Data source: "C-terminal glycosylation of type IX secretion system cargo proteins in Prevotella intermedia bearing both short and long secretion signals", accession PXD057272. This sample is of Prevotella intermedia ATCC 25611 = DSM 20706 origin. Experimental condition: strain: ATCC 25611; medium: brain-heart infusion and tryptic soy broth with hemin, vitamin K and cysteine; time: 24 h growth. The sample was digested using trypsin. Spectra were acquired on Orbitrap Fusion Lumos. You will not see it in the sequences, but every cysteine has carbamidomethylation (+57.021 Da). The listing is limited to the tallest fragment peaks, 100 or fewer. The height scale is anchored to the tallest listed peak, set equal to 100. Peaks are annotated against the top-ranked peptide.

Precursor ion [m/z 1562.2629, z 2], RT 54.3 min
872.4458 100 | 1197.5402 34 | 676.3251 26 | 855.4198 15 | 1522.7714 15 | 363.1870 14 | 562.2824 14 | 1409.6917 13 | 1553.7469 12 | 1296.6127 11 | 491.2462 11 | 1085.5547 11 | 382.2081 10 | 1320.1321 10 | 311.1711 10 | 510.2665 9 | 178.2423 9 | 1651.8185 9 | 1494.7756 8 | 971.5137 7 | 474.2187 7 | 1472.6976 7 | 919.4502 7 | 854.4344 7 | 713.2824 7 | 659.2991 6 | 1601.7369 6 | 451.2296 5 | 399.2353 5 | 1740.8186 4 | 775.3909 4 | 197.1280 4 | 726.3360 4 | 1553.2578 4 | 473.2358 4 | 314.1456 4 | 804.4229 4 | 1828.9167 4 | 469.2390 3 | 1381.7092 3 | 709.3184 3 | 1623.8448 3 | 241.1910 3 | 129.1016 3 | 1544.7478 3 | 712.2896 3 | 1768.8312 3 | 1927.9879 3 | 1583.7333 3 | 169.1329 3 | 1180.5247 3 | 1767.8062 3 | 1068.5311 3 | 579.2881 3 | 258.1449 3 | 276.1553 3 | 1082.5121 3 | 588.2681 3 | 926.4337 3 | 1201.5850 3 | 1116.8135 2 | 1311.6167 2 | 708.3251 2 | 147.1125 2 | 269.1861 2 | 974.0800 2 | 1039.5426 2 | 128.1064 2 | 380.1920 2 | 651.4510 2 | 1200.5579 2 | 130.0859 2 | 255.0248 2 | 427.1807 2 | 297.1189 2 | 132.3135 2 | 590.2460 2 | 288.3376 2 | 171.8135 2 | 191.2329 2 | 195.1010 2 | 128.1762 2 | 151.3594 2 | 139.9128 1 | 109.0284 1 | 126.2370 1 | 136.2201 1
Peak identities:
872.4458  y8
1197.5402  b9
676.3251  y6
855.4198  y8-NH3
1522.7714  b12
363.1870  y3
562.2824  y5
1409.6917  b11
1553.7469  precursor-NH3^2
1296.6127  b10
491.2462  y4
1085.5547  y10
382.2081  internal-PVNA
1320.1321  y23^2
311.1711  internal-NVP
510.2665  internal-PVNAQ
1651.8185  b13
1494.7756  a12
971.5137  y9
474.2187  y4-NH3
1472.6976  y14
919.4502  b7
854.4344  y8-H2O
659.2991  y6-NH3
1601.7369  y15
775.3909  y7
197.1280  internal-VP
1553.2578  precursor-H2O^2
473.2358  y4-H2O
314.1456  internal-NAQ
804.4229  b6
241.1910  a2
129.1016  y1-H2O
1583.7333  y15-H2O
169.1329  internal-VP-CO
1068.5311  y10-NH3
258.1449  y2-H2O
276.1553  y2
1082.5121  b8
1311.6167  y23-NH3^2
147.1125  y1
269.1861  b2
128.1064  a1
130.0859  y1-NH3
Peptide candidates: {"[+42.0106]-IITDYRDYDVLIEGNTDNVPVNAQSEK": "fairly high"}
Mods: acetylation on the N-terminus; Molecular formula: C135H211N35O50; Calculated monoisotopic mass: 3122.5044 Da; Error: +2.2 ppm; Matched intensity: 78%; Bond coverage: 20 of 26; Observed mass: 3122.511 Da; Order not fixed by the main ion series: I1-I2, T3-D4, Y5-R6, G14-D17